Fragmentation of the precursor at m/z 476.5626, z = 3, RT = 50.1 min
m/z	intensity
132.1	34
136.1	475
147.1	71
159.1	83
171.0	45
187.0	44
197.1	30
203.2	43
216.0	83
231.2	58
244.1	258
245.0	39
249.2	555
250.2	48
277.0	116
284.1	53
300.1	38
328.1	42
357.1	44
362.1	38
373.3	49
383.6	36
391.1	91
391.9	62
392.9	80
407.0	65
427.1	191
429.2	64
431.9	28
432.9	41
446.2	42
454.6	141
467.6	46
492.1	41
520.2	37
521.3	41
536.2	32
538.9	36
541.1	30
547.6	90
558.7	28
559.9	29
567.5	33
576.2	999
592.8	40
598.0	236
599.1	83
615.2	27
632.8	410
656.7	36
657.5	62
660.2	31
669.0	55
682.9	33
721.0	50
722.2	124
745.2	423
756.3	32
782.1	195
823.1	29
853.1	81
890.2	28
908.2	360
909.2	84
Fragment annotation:
  147.1 y1 +K
  284.1 y2 +H
  541.1 y4 +QE
  598.0 y5 +G
  745.2 y6 +F
  373.3 y6^2
  908.2 y7 +Y
  454.6 y7^2
  547.6 y8^2 +W
  576.2 y9^2 +G
  632.8 y10^2 +L
  277.0 b2 +YL
  520.2 b4 +GW
  249.2 a2 or y6^3
  136.1 imm. Y
  159.1 imm. W
  599.1 y5 iso1
  909.2 y7 iso1
Best hit: YLGWYFGQEHK
Confidence: secure
Formula: C70H90N16O17
Monoisotopic mass: 1426.6670 Da
Mass error: -0.7 ppm
Explained intensity: 62%
Bonds covered: 9 of 10
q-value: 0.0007
Neutral mass: 1426.666 Da

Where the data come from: Proteolytic enzyme: trypsin. Mass spectrometer: Orbitrap Fusion Lumos. Fragmentation method: HCD. Expect fragment mass errors of up to 0.5 m/z.